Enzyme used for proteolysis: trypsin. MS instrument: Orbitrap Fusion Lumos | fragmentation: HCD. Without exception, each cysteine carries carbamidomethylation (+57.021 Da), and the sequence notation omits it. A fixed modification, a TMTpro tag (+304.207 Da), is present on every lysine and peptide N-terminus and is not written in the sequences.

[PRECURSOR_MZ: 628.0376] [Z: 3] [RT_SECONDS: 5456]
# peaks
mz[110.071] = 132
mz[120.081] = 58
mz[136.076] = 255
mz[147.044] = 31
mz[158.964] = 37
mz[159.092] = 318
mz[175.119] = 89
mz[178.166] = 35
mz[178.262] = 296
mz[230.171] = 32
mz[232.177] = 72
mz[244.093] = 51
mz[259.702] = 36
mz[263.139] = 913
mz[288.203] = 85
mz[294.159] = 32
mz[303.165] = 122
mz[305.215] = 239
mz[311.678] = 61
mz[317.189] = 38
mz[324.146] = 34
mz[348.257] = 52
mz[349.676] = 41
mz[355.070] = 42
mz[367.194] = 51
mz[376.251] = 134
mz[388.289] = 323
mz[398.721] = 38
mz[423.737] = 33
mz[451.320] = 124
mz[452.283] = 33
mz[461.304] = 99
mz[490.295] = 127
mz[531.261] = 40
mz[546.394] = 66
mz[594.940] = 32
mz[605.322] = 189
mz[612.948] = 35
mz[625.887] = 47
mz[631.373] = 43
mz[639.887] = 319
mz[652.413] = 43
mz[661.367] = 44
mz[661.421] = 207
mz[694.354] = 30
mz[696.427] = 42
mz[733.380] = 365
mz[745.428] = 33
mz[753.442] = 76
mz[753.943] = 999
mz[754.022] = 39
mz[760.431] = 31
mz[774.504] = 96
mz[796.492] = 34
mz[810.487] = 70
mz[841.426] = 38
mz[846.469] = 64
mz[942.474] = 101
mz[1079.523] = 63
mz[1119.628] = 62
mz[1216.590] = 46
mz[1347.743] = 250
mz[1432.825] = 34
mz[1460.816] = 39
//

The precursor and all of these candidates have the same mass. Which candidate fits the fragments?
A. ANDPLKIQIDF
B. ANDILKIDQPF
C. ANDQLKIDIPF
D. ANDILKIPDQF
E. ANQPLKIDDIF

C
The number of matched b and y ions is 3 for A, 5 for B, 10 for C, 3 for D and 2 for E.

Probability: 99%
Peaks accounted for: 120.081: Imm-F; 244.093: int. DQ; 263.139: y(2); 305.215: whole tag; 348.257: a(1); 376.251: b(1); 490.295: b(2); 546.394: int. LK; 605.322: b(3); 631.373: b(6)-NH3++; 639.887: b(6)++; 661.421: int. KID; 696.427: b(7)++; 733.380: b(4); 745.428: b(8)-NH3++; 753.943: b(8)++; 774.504: int. LKID; 810.487: b(9)++; 846.469: b(5)